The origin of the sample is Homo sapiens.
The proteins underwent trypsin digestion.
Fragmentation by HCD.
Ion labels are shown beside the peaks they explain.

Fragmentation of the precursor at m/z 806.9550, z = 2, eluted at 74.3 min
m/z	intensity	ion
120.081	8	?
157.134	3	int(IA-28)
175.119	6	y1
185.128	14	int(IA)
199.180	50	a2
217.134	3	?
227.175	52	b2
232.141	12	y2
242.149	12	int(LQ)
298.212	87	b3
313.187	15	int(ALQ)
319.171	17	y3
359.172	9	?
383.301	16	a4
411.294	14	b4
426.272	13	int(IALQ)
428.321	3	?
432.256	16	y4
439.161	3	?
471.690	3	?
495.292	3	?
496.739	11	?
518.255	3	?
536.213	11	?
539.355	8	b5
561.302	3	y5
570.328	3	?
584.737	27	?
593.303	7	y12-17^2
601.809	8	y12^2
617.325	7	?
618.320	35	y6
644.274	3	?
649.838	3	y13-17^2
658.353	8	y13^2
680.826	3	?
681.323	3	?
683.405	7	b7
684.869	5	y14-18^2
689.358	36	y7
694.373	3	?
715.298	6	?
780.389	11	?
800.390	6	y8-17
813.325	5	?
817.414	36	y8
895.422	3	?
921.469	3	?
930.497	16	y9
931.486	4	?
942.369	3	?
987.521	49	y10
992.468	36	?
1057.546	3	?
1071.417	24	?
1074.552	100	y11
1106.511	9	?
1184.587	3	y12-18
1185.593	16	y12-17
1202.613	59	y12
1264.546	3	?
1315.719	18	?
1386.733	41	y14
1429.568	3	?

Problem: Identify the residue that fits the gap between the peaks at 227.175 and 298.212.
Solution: The gap is 71.037, which matches alanine (A), residue mass 71.037.

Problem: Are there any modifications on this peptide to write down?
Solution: No.

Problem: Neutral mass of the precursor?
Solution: The neutral mass is 1611.895 Da, from (m/z − 1.00728) × 2.

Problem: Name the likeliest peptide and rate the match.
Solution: {"IIALQSGLQAGELSGR": 0.99}
Apparently also in the isolation window: HFFHEDEEPFNPDYVEVDR (3+), giving 518.255 (y4), 617.325 (y5), 780.389 (y6), 813.325 (b6), 942.369 (b7), 992.468 (y8), 1071.417 (b8), 1106.511 (y9)